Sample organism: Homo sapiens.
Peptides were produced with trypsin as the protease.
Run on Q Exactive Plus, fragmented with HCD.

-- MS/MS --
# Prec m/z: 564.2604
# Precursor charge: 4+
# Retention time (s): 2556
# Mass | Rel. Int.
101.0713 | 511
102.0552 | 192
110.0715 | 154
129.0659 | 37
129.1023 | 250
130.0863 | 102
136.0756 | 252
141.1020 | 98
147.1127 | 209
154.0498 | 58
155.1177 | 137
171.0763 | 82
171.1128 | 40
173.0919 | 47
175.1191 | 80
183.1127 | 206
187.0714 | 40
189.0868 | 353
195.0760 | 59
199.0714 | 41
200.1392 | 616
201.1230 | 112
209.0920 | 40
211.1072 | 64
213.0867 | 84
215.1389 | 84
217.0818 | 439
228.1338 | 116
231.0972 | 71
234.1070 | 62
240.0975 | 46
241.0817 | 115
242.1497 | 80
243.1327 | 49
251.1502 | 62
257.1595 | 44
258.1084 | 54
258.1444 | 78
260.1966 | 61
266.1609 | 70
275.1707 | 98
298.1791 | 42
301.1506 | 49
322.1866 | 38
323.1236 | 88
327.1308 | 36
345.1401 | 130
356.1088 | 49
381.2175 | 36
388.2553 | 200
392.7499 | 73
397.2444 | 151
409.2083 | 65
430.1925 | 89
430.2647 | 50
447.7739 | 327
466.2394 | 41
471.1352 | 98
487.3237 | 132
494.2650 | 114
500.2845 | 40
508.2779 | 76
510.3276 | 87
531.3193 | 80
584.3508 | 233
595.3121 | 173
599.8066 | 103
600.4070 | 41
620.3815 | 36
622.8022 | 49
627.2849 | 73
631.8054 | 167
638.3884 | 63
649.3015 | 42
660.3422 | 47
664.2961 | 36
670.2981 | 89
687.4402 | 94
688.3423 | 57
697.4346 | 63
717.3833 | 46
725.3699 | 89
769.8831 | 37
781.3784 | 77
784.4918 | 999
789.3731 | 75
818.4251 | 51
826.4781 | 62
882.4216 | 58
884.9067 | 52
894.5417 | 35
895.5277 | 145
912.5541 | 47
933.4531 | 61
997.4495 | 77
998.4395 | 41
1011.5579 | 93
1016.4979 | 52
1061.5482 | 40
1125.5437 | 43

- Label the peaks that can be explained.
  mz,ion
147.1127,y1 +K
260.1966,y2 +L
494.2650,y4 +SM[Oxidation]
595.3121,y5 +T
781.3784,y7 +GE
882.4216,y8 +T
997.4495,y9 +D
1125.5437,y10 +K
631.8054,y11^2 +H
688.3423,y12^2 +L
769.8831,y13^2 +Y
884.9067,y15^2 +DD
228.1338,b2 +NL
129.1023,y1-18
130.0863,y1-17
430.2647,y4-64
818.4251,y8-64
933.4531,y9-64
1061.5482,y10-64
599.8066,y11-64^2
622.8022,y11-18^2
211.1072,b2-17
200.1392,a2
102.0552,imm. E
110.0715,imm. H
136.0756,imm. Y

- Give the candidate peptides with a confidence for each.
  NLEEDDYLHKDTGETSM[Oxidation]LK
Estimated confidence: near certain

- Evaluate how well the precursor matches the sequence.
  m/z (calc) = 564.2600; error = +0.8 ppm.

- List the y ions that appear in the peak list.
  y1, y2, y4, y5, y7, y8, y9, y10, y11, y12, y13 and y15.

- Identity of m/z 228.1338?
  m/z 228.1338 corresponds to b2, i.e. the first 2 residues (NL), charge 1+.

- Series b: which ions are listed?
  b2.